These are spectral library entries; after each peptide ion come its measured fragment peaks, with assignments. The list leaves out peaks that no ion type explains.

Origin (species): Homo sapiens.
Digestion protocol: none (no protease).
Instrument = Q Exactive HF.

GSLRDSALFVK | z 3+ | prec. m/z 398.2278
84.082,37 Imm-K-NH3
86.097,100 Imm-L/I
117.066,26 a2
120.081,54 Imm-F
129.103,37 y1-H2O
130.087,33 y1-NH3
145.061,21 b2
147.113,65 y1
197.129,5 y3²⁺
219.150,23 int. FV-CO
228.171,7 y2-H2O
233.165,10 int. LF-CO
246.182,42 y2
247.145,6 int. FV
253.671,5 y4²⁺
261.160,19 int. LF
299.651,4 b6-H2O²⁺
393.250,51 y3
414.247,5 b4
472.253,6 int. SLRD
506.335,36 y4
529.275,5 b5
577.371,6 y5
588.310,8 a6
598.296,6 b6-H2O
616.307,17 b6
659.348,39 a7
669.333,15 b7-H2O
687.344,53 b7
800.429,9 b8
935.533,15 y8
1048.616,86 y9
1135.649,6 y10
Estimated probability: 0.99